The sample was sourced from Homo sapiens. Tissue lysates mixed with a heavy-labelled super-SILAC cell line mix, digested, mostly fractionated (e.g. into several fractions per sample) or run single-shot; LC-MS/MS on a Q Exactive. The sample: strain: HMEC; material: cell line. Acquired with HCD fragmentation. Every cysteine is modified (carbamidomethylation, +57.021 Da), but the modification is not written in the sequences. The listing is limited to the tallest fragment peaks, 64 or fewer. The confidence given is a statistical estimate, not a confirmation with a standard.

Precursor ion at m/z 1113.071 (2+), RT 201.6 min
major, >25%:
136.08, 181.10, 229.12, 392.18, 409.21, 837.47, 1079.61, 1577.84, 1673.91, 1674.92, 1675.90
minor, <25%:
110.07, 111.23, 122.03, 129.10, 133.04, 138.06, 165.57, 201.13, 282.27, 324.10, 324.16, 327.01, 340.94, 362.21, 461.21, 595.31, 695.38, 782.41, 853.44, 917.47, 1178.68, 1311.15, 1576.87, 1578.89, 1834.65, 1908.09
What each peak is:
- 362.21: y3+ +QSK
- 695.38: y6+ +YAV
- 782.41: y7+ +S
- 853.44: y8+ +A
- 1079.61: y10+ +LL
- 1178.68: y11+ +V
- 1576.87: y15+
- 1673.91: y16+ +P
- 837.47: y16++
- 917.47: y17++ +C
- 229.12: b2+ +DI
- 392.18: b3+ +Y
- 129.10: y1-H2O+
- 201.13: a2+
- 324.10: internal-YC
- 324.16: internal-PPE
- 595.31: internal-PPETAV
- 133.04: immonium C(cam)
- 136.08: immonium Y
- 1674.92: y16+ M+1
Likeliest peptide: DIYCPPETAVLLASYAVQSK [high, 99%]
Elemental formula: C100H157N23O32S
Explained intensity: 72%
Organism: Homo sapiens
Precursor neutral mass: 2224.127 Da